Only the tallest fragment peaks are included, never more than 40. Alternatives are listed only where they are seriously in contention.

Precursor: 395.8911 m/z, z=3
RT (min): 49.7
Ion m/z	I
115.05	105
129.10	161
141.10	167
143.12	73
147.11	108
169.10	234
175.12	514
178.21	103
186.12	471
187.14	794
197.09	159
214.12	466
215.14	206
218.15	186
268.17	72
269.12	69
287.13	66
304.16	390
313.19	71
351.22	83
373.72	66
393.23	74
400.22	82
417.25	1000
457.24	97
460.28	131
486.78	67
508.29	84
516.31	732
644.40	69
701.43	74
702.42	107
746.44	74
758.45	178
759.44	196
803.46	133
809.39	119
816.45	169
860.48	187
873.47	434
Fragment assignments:
| m/z | ion |
|---|---|
| 175.12 | y1 |
| 304.16 | y2 |
| 417.25 | y3 |
| 516.31 | y4 |
| 758.45 | y5 |
| 873.47 | y6 |
| 486.78 | y7(2+) |
| 214.12 | b2 |
| 313.19 | b3 |
| 287.13 | y2-NH3 |
| 400.22 | y3-NH3 |
| 197.09 | b2-NH3 |
| 186.12 | a2 |
| 457.24 | VDK[GG] internal |
Best match: VNVDK[GG]VLER (confident)
Formula: C50H88N16O17 | Calculated mass: 1184.6513 Da | Precursor error: +0.1 ppm | Share of listed intensity explained: 55% | Observed mass: 1184.651 Da | Stretches of unproven order: V1-N2

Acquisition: This one is from Homo sapiens. Sample details: strain: HEK293T; material: cells; genotype: mysterin RING finger and RZ finger mutant (H4014N/H4509A) overexpression; extract: K-ε-GG ubiquitin remnant peptide enrichment. The peptides come from proteins digested with trypsin. Tandem mass spectra were obtained on Orbitrap Fusion Lumos by means of HCD fragmentation.